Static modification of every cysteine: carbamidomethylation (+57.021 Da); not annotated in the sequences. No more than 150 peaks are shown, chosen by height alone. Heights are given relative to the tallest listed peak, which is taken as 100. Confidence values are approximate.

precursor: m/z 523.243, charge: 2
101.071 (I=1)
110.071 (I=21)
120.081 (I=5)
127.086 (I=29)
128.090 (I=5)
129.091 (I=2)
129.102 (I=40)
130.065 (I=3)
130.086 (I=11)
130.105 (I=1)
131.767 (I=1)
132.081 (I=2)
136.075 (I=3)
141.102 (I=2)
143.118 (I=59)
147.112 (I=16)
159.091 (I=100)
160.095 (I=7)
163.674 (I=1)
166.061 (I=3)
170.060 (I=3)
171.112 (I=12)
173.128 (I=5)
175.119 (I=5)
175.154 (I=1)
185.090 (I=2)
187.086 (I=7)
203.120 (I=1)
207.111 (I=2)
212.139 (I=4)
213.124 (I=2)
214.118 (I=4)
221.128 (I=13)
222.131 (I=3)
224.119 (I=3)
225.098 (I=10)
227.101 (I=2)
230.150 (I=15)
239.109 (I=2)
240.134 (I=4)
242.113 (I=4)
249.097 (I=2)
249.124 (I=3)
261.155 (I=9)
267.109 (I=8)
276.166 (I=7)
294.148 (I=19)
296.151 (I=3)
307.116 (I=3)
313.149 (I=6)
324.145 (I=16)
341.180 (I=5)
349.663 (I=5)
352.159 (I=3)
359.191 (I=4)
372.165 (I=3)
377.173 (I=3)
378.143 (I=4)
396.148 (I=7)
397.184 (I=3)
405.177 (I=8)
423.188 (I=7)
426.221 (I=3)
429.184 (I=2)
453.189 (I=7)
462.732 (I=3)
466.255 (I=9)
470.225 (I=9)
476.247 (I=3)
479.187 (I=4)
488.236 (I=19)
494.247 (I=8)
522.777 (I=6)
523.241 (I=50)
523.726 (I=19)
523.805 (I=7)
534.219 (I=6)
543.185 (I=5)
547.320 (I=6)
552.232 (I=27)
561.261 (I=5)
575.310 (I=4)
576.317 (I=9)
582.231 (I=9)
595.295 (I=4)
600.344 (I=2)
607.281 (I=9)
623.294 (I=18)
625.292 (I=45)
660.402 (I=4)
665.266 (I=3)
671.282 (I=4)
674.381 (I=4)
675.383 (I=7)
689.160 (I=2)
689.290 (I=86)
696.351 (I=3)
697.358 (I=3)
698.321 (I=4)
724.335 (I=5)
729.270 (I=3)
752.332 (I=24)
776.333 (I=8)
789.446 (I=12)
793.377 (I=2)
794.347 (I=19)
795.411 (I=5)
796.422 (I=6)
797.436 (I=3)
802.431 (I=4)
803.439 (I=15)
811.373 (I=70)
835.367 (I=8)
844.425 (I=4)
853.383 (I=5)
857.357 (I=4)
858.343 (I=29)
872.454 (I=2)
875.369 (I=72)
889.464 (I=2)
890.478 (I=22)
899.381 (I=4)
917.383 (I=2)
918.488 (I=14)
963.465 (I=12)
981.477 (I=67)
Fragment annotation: 147.112: y1, 294.148: y2, 423.188: y3, 552.232: y4, 689.290: y5, 875.369: y6, 171.112: b2, 494.247: b4, 623.294: b5, 752.332: b6, 129.102: y1-18, 130.086: y1-17, 230.150: y2-64, 359.191: y3-64, 405.177: y3-18, 488.236: y4-64, 534.219: y4-18, 625.292: y5-64, 671.282: y5-18, 811.373: y6-64, 857.357: y6-18, 858.343: y6-17, 429.184: y6-18(2+), 835.367: b7-64, 143.118: a2, 466.255: a4, 595.295: a5, 724.335: a6, 523.241: p(2+), 249.097: int(HE-18), 267.109: int(HE), 296.151: int(WH-28), 324.145: int(WH), 396.148: int(HEE), 453.189: int(WHE), 543.185: int(HEEM[Oxidation]), 582.231: int(WHEE), 110.071: immonium H, 159.091: immonium W, 130.105: y1-18+i, 160.095: immonium W+i
Leading candidate: GLWHEEM[Oxidation]K (confidence 0.99)
Modified residues: oxidation on M7
Formula: C46H68N12O14S
Theoretical neutral mass: 1044.4699 Da
Share of listed intensity explained: 63%
Measured neutral mass: 1044.471 Da
Residues the ladder does not order: G1-L2

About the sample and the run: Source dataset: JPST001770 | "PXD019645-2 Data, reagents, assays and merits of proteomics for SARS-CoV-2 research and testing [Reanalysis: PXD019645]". Proteins were proteolysed with trypsin. Which instrument? Orbitrap Fusion Lumos.